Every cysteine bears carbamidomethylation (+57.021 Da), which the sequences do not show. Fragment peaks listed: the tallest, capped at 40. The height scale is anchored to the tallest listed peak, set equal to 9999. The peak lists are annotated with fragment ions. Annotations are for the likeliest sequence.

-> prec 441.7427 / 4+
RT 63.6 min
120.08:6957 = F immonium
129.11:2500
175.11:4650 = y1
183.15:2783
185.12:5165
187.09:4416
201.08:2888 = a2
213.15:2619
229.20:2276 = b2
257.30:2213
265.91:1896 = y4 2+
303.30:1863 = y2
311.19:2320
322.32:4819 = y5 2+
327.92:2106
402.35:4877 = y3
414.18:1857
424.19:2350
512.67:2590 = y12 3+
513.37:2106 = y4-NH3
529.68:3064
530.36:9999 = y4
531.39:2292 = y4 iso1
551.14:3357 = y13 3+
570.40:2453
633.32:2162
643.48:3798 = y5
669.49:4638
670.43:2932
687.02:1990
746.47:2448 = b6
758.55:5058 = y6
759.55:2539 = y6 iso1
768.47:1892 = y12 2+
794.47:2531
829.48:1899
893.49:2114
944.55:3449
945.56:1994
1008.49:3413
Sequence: LDVDRM[Oxidation]LFDIQVKR - 0.99
Elemental formula: C77H130N22O23S; Monoisotopic mass: 1762.9400 Da; Cleavages seen: 9 of 13; Protein match: Alpha-1,4 glucan phosphorylase (TGME49_310670, S8EYF4); Protein's organism: Toxoplasma gondii; Neutral mass: 1762.942 Da; Residues the ladder does not order: V3-M6, L7-F8

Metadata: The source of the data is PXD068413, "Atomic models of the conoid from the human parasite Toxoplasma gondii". Sample: Toxoplasma gondii. The protease here was trypsin. Acquisition instrument: Orbitrap Eclipse. MS2 resolution: low (0.5 m/z tolerance).